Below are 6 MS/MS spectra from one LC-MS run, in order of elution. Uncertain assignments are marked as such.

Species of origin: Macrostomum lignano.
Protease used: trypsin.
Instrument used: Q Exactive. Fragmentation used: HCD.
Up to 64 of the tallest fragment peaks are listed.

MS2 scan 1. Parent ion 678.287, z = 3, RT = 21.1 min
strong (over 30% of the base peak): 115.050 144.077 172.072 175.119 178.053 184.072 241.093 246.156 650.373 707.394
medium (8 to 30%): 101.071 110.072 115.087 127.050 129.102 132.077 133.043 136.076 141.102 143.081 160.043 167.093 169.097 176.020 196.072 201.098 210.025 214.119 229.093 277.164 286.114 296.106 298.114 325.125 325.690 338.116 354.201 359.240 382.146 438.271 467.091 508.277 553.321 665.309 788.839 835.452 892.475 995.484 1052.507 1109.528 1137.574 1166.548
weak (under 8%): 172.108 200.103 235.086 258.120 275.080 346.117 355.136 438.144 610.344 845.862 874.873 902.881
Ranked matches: no peptide assigned

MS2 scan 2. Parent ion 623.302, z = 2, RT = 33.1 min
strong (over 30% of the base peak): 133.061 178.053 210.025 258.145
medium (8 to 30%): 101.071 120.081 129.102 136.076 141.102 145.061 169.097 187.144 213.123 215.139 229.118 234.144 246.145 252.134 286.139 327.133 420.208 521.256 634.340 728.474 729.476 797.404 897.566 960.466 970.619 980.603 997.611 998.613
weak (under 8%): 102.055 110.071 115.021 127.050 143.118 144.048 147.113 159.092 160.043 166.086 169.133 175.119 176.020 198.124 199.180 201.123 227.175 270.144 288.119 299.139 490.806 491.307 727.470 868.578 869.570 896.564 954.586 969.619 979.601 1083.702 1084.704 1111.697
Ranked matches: {"(+57.02)-DIYYITGESK": "60%", "D(+57.02)IYYITGESK": "10%"}
Fragment assignments, taking the likeliest candidate: 102.055 -> immonium E | 129.102 -> y1-H2O | 136.076 -> immonium Y | 145.061 -> a1 | 147.113 -> y1 | 234.144 -> y2 | 258.145 -> a2 | 286.139 -> b2 | 288.119 -> int(TGE) | 420.208 -> y4 | 521.256 -> y5 | 634.340 -> y6 | 797.404 -> y7 | 960.466 -> y8

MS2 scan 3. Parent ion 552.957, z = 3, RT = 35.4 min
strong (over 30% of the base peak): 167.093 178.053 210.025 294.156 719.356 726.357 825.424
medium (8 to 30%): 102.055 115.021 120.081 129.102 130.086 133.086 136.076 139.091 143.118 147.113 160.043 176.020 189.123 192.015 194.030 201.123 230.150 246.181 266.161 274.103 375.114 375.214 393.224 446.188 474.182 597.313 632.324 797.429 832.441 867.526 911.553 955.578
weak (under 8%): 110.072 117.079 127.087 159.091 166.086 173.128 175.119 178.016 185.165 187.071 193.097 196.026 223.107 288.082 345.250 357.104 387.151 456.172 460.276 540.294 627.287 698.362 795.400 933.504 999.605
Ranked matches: {"H(+57.02)VVFGEVISGDDVVK": "45%", "(+57.02)-HVVFGEVISGDDVVK": "25%"}
Fragment assignments, taking the likeliest candidate: 102.055 -> immonium E | 110.072 -> immonium H | 120.081 -> immonium F | 129.102 -> y1-H2O | 130.086 -> y1-NH3 | 147.113 -> y1 | 167.093 -> a1 | 173.128 -> y3^2 | 187.071 -> int(GE) | 201.123 -> int(IS) | 246.181 -> y2 | 266.161 -> a2 | 288.082 -> int(GDD) | 294.156 -> b2 | 345.250 -> y3 | 375.114 -> int(SGDD) | 375.214 -> b3-H2O | 387.151 -> int(GDDV) | 393.224 -> b3 | 460.276 -> y4 | 540.294 -> b4 | 597.313 -> b5 | 632.324 -> y6 | 698.362 -> a6 | 719.356 -> y7 | 726.357 -> b6 | 797.429 -> a7 | 825.424 -> b7 | 832.441 -> y8

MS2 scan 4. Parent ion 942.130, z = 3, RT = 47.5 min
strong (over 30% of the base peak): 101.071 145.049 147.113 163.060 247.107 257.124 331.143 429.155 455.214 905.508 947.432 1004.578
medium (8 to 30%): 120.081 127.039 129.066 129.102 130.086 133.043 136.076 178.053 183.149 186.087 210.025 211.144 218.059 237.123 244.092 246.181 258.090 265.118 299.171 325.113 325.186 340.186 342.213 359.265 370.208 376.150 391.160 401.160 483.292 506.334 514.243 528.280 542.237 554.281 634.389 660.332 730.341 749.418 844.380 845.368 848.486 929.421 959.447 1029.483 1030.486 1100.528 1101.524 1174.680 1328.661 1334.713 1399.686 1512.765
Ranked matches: {"YTEPIEDVPC(+57.02)GNIC(+57.02)GLVGVDQFLVK as its M+2 isotope": "99%"}
Monoisotopic mass: 2821.3667 Da | Matched intensity: 55% | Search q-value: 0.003 | Order not shown by the fragments: Y1-T2, E3-V8, P9-I13, G15-L16
Fragment assignments: 101.071 -> immonium Q | 120.081 -> immonium F | 129.102 -> y1-H2O | 130.086 -> y1-NH3 | 133.043 -> immonium C(cam) | 136.076 -> immonium Y | 147.113 -> y1 | 237.123 -> a2 | 246.181 -> y2 | 247.107 -> b2-H2O | 265.118 -> b2 | 331.143 -> int(IC(+57.02)G) | 340.186 -> int(EPI) | 359.265 -> y3 | 376.150 -> b3-H2O | 391.160 -> int(DQF) | 429.155 -> int(PC(+57.02)GN) | 455.214 -> int(PIED) | 506.334 -> y4 | 542.237 -> int(PC(+57.02)GNI) | 554.281 -> int(PIEDV) | 634.389 -> y5 | 749.418 -> y6 | 848.486 -> y7 | 905.508 -> y8 | 929.421 -> b8-H2O | 947.432 -> b8 | 1004.578 -> y9 | 1101.524 -> y20-NH3^2 | 1174.680 -> y11 | 1334.713 -> y12

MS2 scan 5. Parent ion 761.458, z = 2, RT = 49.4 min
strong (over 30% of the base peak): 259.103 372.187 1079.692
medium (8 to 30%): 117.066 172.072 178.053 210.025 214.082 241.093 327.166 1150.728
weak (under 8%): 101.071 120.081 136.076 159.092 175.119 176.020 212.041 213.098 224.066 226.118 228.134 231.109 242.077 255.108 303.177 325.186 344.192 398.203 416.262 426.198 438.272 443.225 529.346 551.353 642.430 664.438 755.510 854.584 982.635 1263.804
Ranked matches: {"(+57.02)-SNLAPGAVLILLAGR": "70%"}
Fragment assignments: 117.066 -> a1 | 175.119 -> y1 | 226.118 -> int(APG) | 228.134 -> int(NL) | 231.109 -> a2 | 241.093 -> b2-H2O | 242.077 -> b2-NH3 | 259.103 -> b2 | 303.177 -> y3 | 325.186 -> int(PGAV) | 344.192 -> a3 | 372.187 -> b3 | 416.262 -> y4 | 426.198 -> b4-NH3 | 438.272 -> int(PGAVL) | 443.225 -> b4 | 529.346 -> y5 | 551.353 -> int(PGAVLI) | 642.430 -> y6 | 755.510 -> y7 | 854.584 -> y8 | 982.635 -> y10 | 1079.692 -> y11 | 1150.728 -> y12 | 1263.804 -> y13

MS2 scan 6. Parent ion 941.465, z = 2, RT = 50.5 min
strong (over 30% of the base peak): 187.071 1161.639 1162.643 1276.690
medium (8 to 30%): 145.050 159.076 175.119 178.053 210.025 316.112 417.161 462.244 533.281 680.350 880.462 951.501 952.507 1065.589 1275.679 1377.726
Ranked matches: {"GEETSTNPIASIFAWTR as its M+2 isotope": "99%"}
Monoisotopic mass: 1878.9112 Da | Matched intensity: 83% | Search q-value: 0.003 | Order not shown by the fragments: G1-E2, S5-T6, P8-I9, S11-I12, W15-T16
Fragment assignments: 159.076 -> a2 | 175.119 -> y1 | 187.071 -> b2 | 316.112 -> b3 | 417.161 -> b4 | 462.244 -> y3 | 533.281 -> y4 | 680.350 -> y5 | 880.462 -> y7 | 951.501 -> y8 | 952.507 -> y8+i | 1161.639 -> y10 | 1162.643 -> y10+i | 1275.679 -> y11 | 1276.690 -> y11+i